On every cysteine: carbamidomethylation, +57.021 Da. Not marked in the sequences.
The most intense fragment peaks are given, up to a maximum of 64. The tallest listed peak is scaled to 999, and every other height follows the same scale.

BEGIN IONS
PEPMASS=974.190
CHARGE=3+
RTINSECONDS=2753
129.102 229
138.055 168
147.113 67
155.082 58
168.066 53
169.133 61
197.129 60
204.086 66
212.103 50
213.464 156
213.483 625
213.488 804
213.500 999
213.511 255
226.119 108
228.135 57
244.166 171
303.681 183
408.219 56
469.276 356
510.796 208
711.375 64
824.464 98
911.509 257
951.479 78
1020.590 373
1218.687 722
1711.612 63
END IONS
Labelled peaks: 129.102 (y1-H2O+), 147.113 (y1+), 212.103 (internal GPG), 226.119 (internal PGA), 228.135 (b2+), 244.166 (y2+), 469.276 (y5+), 510.796 (y10++), 711.375 (y7+), 824.464 (y8+), 1020.590 (y10+), 1218.687 (y12+)
Match: LNKNPGPTLELQDGPGAPTPVLNQPGAPK - 90%
PTMs: none; Elemental formula: C129H210N36O41; Bonds covered: 8 of 28; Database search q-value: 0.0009; Species: Homo sapiens; Neutral mass: 2919.548 Da

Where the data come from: Conditions of this sample: material: SDS-PAGE gel band of immunoprecipitate; treatment: immunoprecipitation with monoclonal antibody; extract: antibody pull-down, in-gel digest. Cleavage enzyme: trypsin. Tandem mass spectra were obtained by HCD.